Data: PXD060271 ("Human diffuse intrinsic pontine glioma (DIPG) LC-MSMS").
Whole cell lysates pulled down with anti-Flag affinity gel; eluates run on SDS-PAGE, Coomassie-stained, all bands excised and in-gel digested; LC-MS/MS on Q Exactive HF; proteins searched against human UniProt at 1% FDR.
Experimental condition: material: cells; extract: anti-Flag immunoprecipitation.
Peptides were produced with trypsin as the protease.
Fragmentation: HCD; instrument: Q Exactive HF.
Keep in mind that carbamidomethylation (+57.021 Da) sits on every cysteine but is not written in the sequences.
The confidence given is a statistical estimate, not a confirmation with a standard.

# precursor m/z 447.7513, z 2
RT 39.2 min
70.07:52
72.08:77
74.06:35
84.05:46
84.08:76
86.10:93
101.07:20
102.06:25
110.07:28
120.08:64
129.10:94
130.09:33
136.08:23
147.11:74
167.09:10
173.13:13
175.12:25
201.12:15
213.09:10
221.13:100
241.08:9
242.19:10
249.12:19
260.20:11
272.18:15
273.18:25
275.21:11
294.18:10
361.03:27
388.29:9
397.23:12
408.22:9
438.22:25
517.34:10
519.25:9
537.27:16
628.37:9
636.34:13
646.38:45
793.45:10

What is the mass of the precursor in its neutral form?
The calculation (m/z − 1.00728) × 2 returns 893.488 Da.

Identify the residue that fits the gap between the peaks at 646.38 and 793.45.
The spacing of 147.07 matches phenylalanine (F), whose residue mass is 147.07.

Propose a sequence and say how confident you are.
TFEELKK [99%]

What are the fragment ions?
- a2, 221.13
- y1-H2O, 129.10
- immonium L/I, 86.10
- immonium K-NH3, 84.08
- y1, 147.11
- immonium F, 120.08
- immonium E-H2O, 84.05
- y5, 646.38
- a1, 74.06
- y1-NH3, 130.09
- immonium E, 102.06
- b2, 249.12
- y6^2+, 397.23
- y2, 275.21
- y4, 517.34
- int. LK, 242.19
- y6, 793.45
- y5-H2O, 628.37
- y3, 388.29

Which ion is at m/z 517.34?
The ion y4 accounts for m/z 517.34: the last 4 residues (ELKK), charge 1+.

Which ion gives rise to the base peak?
The ion a2 gives the peak at m/z 221.13; it corresponds to the first 2 residues (TF), charge 1+, minus CO.

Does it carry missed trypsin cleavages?
Uncut after K6; total 1.